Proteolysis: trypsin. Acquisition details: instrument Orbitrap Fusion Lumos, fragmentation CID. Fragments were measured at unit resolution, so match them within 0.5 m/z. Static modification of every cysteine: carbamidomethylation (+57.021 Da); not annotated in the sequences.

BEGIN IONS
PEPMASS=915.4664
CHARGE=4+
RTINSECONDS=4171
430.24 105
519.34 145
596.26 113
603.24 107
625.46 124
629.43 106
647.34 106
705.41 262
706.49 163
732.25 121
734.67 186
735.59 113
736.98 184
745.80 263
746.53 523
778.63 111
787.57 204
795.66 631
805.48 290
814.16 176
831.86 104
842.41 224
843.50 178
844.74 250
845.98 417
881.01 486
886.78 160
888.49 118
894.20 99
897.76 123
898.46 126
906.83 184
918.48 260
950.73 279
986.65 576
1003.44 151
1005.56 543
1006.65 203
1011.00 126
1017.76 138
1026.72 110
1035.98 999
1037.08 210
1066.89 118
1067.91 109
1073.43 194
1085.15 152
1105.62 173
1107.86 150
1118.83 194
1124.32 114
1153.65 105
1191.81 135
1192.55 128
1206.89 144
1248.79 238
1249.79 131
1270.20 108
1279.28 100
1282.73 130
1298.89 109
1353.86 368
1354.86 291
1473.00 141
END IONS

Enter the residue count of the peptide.
33 amino acid residues.

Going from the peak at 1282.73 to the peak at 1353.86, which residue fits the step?
Subtraction gives 71.13, which matches the residue mass of alanine (A) (71.04).

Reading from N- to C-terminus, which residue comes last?
Lysine, written K.

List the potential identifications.
DLLTGEIRPWTAHVVALCTGGYGSVYHWSTLAK (99%)

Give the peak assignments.
y5 (519.34), b6 (629.43), y6 (705.41), b14 2+ (795.66), y15 2+ (814.16), y7 (842.41), y16 2+ (894.20), b8 (898.46), y17 2+ (950.73), y8 (1005.56), y8 iso1 (1006.65), y19 2+ (1035.98), y20 2+ (1085.15), y21 2+ or a10 (1153.65), y10 (1191.81), y11 (1248.79), y11 iso1 (1249.79), b11 (1282.73), b12 (1353.86), b12 iso1 (1354.86)

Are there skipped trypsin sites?
No.

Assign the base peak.
The ion observed at m/z 1035.98 is y19 2+. It represents the last 19 residues (VALCTGGYGSVYHWSTLAK), charge 2+.

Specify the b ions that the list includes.
b6, b8, b11, b12 and b14.

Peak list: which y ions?
y5, y6, y7, y8, y10, y11, y15, y16, y17, y19 and y20.